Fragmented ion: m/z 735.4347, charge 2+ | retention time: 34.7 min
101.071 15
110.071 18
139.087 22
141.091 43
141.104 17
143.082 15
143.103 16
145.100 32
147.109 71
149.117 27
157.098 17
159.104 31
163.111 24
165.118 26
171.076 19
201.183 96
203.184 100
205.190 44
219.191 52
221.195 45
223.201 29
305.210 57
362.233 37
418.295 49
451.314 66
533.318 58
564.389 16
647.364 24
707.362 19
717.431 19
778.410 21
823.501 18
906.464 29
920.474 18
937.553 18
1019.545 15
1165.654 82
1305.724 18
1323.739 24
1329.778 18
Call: (+304.21)-GLGDC(+57.02)LVK(+304.21)
Estimated probability: 0.90
Molecular formula: C50[13C]14H112N16[15N]2O18S
Calculated mass: 1468.8533 Da
Precursor error: +1.0 ppm
Measured neutral mass: 1468.855 Da
Stretches of unproven order: L2-D4, C5-L6
Annotation:
305.210,intact tag
362.233,b1+
451.314,y1+
647.364,b4+
823.501,y4+
920.474,b6+
1019.545,b7+

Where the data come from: Derived from Capra hircus. Sample conditions: strain: Anhui white goat; material: ovary; itraq mix: prepubertal and pubertal ovaries. Digest: trypsin. The data come from Q Exactive HF.